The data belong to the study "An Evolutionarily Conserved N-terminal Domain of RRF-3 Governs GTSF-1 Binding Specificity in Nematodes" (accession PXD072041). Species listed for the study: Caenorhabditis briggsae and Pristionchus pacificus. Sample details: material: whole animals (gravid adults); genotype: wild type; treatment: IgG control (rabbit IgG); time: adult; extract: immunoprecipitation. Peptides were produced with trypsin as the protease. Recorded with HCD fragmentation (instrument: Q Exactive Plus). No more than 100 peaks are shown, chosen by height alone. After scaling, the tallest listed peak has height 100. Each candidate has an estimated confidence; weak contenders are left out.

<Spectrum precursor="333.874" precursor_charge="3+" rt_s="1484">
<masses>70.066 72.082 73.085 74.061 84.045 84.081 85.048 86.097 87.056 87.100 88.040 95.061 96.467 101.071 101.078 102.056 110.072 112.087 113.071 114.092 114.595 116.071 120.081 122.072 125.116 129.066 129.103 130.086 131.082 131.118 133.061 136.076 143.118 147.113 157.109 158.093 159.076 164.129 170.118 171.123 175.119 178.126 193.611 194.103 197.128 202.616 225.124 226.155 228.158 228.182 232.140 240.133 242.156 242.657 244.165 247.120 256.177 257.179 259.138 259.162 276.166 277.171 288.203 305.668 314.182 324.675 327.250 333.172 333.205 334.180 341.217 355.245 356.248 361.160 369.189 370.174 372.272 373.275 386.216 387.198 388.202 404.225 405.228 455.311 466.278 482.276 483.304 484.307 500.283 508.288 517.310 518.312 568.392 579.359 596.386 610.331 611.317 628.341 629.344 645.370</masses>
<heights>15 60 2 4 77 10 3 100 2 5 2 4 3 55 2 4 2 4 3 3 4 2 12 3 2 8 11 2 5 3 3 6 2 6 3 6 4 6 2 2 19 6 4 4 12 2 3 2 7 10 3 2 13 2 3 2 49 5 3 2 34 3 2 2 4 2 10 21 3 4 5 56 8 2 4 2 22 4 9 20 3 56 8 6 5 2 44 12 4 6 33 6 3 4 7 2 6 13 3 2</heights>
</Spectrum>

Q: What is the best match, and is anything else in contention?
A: RVVQLQTR (prob. 99%)

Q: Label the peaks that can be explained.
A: 175.119 [y1], 276.166 [y2], 404.225 [y3], 202.616 [y3++], 517.310 [y4], 259.162 [y4++], 645.370 [y5], 256.177 [b2], 355.245 [b3], 178.126 [b3++], 483.304 [b4], 242.156 [b4++], 596.386 [b5], 157.109 [y1-H2O], 158.093 [y1-NH3], 259.138 [y2-NH3], 386.216 [y3-H2O], 387.198 [y3-NH3], 193.611 [y3-H2O++], 194.103 [y3-NH3++], 500.283 [y4-NH3], 628.341 [y5-NH3], 314.182 [y5-H2O++], 120.081 [b2-NH3++], 466.278 [b4-NH3], 579.359 [b5-NH3], 228.182 [a2], 327.250 [a3], 455.311 [a4], 568.392 [a5], 341.217 [int VQL], 72.082 [immonium V], 74.061 [immonium T], 84.045 [immonium Q-NH3], 86.097 [immonium L/I], 101.071 [immonium Q], 112.087 [immonium R-NH3], 73.085 [immonium V isotope], 85.048 [immonium Q-NH3 isotope], 87.100 [immonium L/I isotope], 242.657 [b4++ isotope], 257.179 [b2 isotope], 277.171 [y2 isotope], 356.248 [b3 isotope], 388.202 [y3-NH3 isotope], 405.228 [y3 isotope], 484.307 [b4 isotope], 518.312 [y4 isotope], 629.344 [y5-NH3 isotope]

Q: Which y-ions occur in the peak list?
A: y1, y2, y3, y4 and y5.